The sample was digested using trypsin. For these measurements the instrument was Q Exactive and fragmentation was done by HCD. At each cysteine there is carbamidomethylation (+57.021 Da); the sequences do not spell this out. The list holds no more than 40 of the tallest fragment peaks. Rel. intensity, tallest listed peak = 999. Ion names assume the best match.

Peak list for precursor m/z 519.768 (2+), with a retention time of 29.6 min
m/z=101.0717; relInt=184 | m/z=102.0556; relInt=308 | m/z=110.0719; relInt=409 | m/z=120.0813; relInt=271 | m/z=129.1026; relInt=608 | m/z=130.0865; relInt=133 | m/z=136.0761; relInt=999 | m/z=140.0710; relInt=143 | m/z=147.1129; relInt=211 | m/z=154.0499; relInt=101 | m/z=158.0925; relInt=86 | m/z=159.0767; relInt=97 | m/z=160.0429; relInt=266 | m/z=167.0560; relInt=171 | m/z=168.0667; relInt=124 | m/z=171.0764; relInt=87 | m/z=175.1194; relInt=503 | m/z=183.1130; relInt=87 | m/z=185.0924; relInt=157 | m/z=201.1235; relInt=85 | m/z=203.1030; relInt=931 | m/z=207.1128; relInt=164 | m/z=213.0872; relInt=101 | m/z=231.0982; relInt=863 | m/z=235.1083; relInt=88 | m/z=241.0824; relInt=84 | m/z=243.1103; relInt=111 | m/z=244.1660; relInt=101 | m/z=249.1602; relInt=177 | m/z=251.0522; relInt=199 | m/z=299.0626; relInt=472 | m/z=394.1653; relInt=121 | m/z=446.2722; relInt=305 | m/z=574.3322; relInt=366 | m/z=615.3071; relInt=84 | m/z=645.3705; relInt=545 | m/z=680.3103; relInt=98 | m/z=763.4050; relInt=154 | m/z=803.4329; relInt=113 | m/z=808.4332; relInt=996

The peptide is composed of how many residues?
It has 9 residues.

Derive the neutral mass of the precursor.
M = (m/z − 1.00728) × 2 = 1037.521 Da.

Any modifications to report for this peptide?
The answer is no.

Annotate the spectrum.
136.0761  imm(Y)
808.4332  y(7)
203.1030  a(2)
231.0982  b(2)
645.3705  y(6)
175.1194  y(1)
574.3322  y(5)
102.0556  imm(E)
446.2722  y(4)
101.0717  imm(Q)
207.1128  internal-YA-CO
394.1653  b(3)
213.0872  b(2)-H2O
159.0767  internal-GT
235.1083  internal-YA
158.0925  y(1)-NH3

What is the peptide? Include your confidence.
TEYAQGTLR 99%

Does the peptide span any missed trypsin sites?
No, none.

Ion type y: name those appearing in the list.
y1, y4, y5, y6 and y7.

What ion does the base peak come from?
m/z 136.0761 is imm(Y): the immonium ion of tyrosine.